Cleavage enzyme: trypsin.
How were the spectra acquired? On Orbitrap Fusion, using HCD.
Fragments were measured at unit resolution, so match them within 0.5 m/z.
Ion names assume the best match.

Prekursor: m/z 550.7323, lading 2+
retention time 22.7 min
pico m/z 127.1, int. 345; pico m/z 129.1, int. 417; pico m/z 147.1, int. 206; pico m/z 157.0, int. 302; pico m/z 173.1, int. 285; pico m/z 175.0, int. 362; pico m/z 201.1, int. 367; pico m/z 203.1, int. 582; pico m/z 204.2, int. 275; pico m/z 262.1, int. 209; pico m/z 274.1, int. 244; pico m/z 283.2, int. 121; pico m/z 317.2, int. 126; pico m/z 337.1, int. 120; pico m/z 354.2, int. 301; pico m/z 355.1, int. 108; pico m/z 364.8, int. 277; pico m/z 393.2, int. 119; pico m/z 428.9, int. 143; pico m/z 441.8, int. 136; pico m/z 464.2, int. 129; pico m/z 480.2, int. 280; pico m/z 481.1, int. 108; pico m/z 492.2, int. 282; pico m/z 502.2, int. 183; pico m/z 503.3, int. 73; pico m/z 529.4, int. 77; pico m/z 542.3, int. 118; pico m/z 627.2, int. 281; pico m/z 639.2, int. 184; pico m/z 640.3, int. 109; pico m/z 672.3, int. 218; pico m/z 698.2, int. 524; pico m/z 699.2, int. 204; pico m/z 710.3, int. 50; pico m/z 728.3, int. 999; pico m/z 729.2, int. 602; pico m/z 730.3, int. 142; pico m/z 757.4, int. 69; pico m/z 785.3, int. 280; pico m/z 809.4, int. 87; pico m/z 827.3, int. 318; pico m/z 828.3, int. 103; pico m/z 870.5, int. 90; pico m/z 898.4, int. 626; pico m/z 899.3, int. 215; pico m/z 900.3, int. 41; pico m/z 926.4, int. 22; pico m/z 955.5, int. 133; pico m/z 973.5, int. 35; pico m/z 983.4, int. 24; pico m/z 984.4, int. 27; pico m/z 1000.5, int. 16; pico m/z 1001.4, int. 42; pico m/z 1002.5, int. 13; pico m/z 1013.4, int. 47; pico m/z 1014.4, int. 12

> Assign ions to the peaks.
ion	m/z
y1	147.1
y2	262.1
y3	393.2
y4	480.2
y5	627.2
y6	698.2
y7	827.3
y8	898.4
y9	1013.4
b2	203.1
b3	274.1
y1-H2O	129.1
y7-H2O	809.4
a2	175.0
a9	926.4
y4 M+1	481.1
y6 M+1	699.2
y7 M+1	828.3
y8 M+1	899.3
y9 M+1	1014.4

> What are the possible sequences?
#1 SDAEAFSMDK 99%

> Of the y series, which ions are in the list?
y1, y2, y3, y4, y5, y6, y7, y8 and y9.

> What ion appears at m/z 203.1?
m/z: 203.1 | Ion: b2 | Description: the first 2 residues (SD), charge 1+